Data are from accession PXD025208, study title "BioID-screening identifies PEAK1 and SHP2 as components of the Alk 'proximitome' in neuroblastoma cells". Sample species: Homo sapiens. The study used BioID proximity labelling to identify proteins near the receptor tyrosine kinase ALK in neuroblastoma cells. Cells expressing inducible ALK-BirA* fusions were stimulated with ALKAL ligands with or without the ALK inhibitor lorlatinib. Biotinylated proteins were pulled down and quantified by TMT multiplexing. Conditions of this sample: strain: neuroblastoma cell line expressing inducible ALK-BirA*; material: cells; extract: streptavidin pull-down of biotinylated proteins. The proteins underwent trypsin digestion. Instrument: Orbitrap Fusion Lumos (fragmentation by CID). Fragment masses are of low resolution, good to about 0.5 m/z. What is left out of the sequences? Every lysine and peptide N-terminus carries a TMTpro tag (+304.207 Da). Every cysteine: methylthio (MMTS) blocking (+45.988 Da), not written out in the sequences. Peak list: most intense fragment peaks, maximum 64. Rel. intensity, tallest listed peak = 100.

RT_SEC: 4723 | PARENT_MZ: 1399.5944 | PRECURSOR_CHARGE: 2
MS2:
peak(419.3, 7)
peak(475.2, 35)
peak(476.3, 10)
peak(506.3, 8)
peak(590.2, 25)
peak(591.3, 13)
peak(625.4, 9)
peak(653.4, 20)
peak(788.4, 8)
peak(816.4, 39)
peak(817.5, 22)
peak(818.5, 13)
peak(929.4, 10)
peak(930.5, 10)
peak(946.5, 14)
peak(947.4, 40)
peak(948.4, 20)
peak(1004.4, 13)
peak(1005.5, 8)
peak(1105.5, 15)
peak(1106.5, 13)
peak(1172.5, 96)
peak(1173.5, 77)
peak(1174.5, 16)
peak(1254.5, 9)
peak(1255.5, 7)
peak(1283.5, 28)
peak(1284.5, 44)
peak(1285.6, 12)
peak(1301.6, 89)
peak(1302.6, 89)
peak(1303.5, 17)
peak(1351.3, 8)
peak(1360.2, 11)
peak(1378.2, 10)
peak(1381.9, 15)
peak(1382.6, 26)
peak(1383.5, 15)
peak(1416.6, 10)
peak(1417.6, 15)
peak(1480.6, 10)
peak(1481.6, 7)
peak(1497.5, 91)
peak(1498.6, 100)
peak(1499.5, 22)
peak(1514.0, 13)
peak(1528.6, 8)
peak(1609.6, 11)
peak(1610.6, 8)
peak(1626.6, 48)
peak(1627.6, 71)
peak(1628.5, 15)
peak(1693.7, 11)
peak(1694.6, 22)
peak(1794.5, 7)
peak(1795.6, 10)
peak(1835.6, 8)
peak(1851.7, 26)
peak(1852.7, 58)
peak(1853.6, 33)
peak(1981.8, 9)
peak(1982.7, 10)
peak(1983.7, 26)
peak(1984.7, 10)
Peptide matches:
  NSFYMGTCQDEPEQLDDWNR, probability 99%
Modifications: only the fixed ones
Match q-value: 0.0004
Neutral mass: 2797.174 Da
Order not fixed by the main ion series: P12-E13, Q14-D16, W18-R20
Fragment matches:
475.2	y3
590.2	y4
946.5	y7
1172.5	y9
1301.6	y10
1416.6	y11
1693.7	y13
1794.5	y14
1851.7	y15
1982.7	y16
419.3	b1
506.3	b2
653.4	b3
816.4	b4
947.4	b5
1004.4	b6
1105.5	b7
1254.5	b8
1382.6	b9
1497.5	b10
1626.6	b11
1852.7	b13
1283.5	y10-H2O
1284.5	y10-NH3
930.5	b5-NH3
1480.6	b10-NH3
1609.6	b11-NH3
1835.6	b13-NH3
625.4	a3
788.4	a4
929.4	y7-NH3 or b5-H2O
476.3	y3 M+1
591.3	y4 M+1
817.5	b4 M+1
948.4	b5 M+1
1005.5	b6 M+1
1106.5	b7 M+1
1173.5	y9 M+1
1255.5	b8 M+1
1285.6	y10-NH3 M+1
1302.6	y10 M+1
1383.5	b9 M+1
1481.6	b10-NH3 M+1
1498.6	b10 M+1
1610.6	b11-NH3 M+1
1795.6	y14 M+1
1853.6	b13 M+1